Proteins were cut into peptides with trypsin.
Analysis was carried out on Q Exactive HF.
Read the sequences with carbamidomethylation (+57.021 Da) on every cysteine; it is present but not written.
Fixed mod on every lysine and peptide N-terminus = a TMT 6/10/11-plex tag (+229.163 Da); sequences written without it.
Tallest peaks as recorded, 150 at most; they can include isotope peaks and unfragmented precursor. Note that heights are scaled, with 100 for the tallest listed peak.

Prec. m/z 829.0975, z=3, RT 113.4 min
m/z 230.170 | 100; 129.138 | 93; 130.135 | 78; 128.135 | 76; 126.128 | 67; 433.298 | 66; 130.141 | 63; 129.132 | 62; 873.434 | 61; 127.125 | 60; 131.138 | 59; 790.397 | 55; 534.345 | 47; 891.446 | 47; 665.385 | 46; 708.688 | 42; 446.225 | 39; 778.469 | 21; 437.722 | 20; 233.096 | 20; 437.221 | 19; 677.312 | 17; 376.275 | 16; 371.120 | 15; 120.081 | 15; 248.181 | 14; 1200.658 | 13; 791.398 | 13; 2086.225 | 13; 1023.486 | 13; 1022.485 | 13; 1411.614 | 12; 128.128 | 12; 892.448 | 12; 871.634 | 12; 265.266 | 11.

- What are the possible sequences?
  ADCTITMADSDLLALMTGK 0.99

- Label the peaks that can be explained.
  376.275 y(1) +K, 433.298 y(2) +G, 534.345 y(3) +T, 665.385 y(4) +M, 778.469 y(5) +L, 677.312 b(4), 790.397 b(5) +I, 891.446 b(6) +T, 1022.485 b(7) +M, 873.434 b(6)-H2O, 233.096 int. TM, 230.170 whole tag, 126.128 tag reporter, 127.125 tag reporter, 128.128 tag reporter, 128.135 tag reporter, 129.132 tag reporter, 129.138 tag reporter, 130.135 tag reporter, 130.141 tag reporter, 131.138 tag reporter, 791.398 b(5) isotope, 892.448 b(6) isotope, 1023.486 b(7) isotope

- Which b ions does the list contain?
  b4, b5, b6 and b7.

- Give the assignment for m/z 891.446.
  The ion at m/z 891.446 is b(6), corresponding to the first 6 residues (ADCTIT), charge 1+.

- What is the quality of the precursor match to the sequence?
  Calculation gives m/z 829.0966, hence an error of +1.1 ppm.

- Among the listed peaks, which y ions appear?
  y1, y2, y3, y4 and y5.